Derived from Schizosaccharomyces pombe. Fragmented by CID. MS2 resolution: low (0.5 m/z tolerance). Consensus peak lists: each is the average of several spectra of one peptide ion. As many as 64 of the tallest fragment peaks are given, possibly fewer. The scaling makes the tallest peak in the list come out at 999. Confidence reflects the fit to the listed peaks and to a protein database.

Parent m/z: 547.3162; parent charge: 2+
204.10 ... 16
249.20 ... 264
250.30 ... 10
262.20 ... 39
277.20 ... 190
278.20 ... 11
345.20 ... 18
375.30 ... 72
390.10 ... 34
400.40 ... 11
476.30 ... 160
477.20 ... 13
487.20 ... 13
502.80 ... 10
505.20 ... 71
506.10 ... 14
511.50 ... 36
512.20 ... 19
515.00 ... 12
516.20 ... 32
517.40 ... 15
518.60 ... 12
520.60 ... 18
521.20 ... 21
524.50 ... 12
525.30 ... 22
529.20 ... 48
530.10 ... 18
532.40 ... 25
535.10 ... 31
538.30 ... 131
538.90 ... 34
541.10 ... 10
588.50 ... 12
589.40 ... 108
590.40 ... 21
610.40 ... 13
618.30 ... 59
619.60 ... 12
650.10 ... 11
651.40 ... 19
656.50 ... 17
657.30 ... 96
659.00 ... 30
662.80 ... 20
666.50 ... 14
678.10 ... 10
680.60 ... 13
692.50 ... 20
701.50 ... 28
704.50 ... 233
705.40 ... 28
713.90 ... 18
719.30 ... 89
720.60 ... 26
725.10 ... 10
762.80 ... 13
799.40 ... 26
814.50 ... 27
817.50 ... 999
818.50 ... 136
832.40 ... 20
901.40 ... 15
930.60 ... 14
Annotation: y2+ = 262.20, y3+ = 375.30, y4+ = 476.30, y5+ = 589.40, y6+ = 704.50, y7+ = 817.50, b2+ = 277.20, b4+ = 505.20, b5+ = 618.30, b6+ = 719.30, b7+ = 832.40, y7-H2O+ = 799.40, b6-H2O+ = 701.50, b7-H2O+ = 814.50, a2+ = 249.20, precursor-H2O++ = 538.30, y4+ 13C = 477.20, b4+ 13C = 506.10, y6+ 13C = 705.40, y7+ 13C = 818.50
ID: YILDLTISR
Certainty: 0.99
Mods: none; Intensity explained: 75%; Bonds covered: 6 of 8; Protein: Nucleoporin nup186 (nup186, P78847); Residues: 898-906; Organism: Schizosaccharomyces pombe; Order taken from the database: Y1-I2, S8-R9